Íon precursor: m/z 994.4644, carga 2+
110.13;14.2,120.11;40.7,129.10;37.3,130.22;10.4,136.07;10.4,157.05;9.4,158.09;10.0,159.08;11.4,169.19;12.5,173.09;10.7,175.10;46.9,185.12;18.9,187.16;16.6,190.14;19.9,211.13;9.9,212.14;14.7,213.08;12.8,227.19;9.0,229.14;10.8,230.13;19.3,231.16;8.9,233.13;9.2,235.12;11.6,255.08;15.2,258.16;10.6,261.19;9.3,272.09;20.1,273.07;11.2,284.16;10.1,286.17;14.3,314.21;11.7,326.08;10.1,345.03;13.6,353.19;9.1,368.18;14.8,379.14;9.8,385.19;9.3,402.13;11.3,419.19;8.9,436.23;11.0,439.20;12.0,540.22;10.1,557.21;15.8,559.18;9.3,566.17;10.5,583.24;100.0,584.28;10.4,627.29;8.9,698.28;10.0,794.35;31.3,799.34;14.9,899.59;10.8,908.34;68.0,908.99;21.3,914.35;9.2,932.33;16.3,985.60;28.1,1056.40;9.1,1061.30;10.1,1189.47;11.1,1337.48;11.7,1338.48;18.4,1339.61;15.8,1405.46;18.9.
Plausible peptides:
1. GDLDRIEQESFDFFNR [firm, 99%]
Mods: none
Chemical formula: C87H126N24O30
Precursor mass error: +3.6 ppm
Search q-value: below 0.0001
Fragment assignments: 583.24 -> y4, 908.34 -> y14^2, 175.10 -> y1, 120.11 -> Imm-F, 794.35 -> y12^2, 985.60 -> precursor-18^2, 272.09 -> y2-17, 1405.46 -> b12, 932.33 -> y7, 557.21 -> b5, 799.34 -> b7, 286.17 -> b3, 1189.47 -> y9, 436.23 -> y3, 173.09 -> b2, 258.16 -> a3, 584.28 -> y4 13C, 1061.30 -> y8, 540.22 -> b5-17, 698.28 -> y5, 157.05 -> y1-18, 914.35 -> y7-18, 1056.40 -> b9, 419.19 -> y3-17

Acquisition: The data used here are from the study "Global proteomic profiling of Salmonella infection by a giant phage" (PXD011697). In terms of species, the sample is from Salmonella phage SPN3US. Sample details: material: cells; medium: M9CA medium with glucose. Digestion: trypsin. Run on Orbitrap Fusion Lumos. Fragment masses are of low resolution, good to about 0.5 m/z.